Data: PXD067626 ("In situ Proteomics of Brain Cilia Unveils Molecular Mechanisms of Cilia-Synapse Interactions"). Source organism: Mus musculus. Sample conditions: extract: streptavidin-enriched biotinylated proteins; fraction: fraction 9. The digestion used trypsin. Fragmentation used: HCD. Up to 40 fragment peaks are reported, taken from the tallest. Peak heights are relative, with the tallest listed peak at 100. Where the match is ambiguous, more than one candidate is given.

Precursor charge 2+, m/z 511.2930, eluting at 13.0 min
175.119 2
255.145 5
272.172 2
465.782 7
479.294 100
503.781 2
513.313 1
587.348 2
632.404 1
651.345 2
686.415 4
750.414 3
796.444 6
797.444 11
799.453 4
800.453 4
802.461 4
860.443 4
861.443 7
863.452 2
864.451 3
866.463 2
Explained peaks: 175.12 [y1 +R], 272.17 [y2 +P], 513.31 [y5 +AAV], 651.35 [b4], 750.41 [b5 +V], 255.15 [y2-NH3], 587.35 [b4-CH4SO], 686.42 [b5-CH4SO], 479.29 [prec-CH4SO++]
First choice: (+304.21)-GM(+15.99)AAVPR
Assignment confidence: 0.90
Modified residues: a TMTpro tag on the N-terminus and oxidation on M2 | Elemental formula: C37[13C]7H77N11[15N]2O12S | Matched intensity: 68% | Cleavages seen: 4 of 6 | From protein: Glutamate decarboxylase 2 (Gad2, P48320) | Residues: 266-272 | Species: Mus musculus | Order not shown by the fragments: G1-M2